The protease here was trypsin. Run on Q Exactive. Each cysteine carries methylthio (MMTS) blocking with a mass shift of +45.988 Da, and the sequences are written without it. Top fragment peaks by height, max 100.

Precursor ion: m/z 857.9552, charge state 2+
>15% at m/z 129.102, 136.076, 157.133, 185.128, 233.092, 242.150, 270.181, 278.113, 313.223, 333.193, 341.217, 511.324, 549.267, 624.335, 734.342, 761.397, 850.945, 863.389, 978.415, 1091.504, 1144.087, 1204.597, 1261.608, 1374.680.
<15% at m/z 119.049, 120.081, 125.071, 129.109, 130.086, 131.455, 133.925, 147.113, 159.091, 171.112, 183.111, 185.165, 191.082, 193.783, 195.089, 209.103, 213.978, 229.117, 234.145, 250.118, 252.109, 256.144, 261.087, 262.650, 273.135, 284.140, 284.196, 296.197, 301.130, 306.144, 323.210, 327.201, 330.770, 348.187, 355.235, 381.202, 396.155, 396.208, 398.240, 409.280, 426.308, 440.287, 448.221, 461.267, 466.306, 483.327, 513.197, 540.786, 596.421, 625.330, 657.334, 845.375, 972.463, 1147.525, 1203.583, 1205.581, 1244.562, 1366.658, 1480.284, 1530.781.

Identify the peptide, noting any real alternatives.
ALGVIGLIDEGQTDWK
Reliability: confident, 99%

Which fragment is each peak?
1261.608 y11, 242.150 b3, 341.217 b4, 313.223 a4, 1374.680 y12, 978.415 y8, 1091.504 y9, 185.128 b2, 129.102 y1-H2O, 1204.597 y10, 157.133 a2, 333.193 y2, 863.389 y7, 270.181 internal LGV, 734.342 y6, 549.267 y4, 511.324 b6, 284.196 internal IGL, 159.091 imm. W, 147.113 y1, 171.112 internal LG, 1530.781 y14, 483.327 a6, 845.375 y7-H2O, 448.221 y3, 327.201 internal GVIG, 323.210 b4-H2O, 130.086 y1-NH3, 229.117 internal ID
Further peaks fit a co-eluting peptide: YNYDYAHNYYDDVIHYLNSK/3 at m/z 857.38, with 234.145 y2, 278.113 b2, 348.187 y3, 624.335 y5, 761.397 y6, 1366.658 y11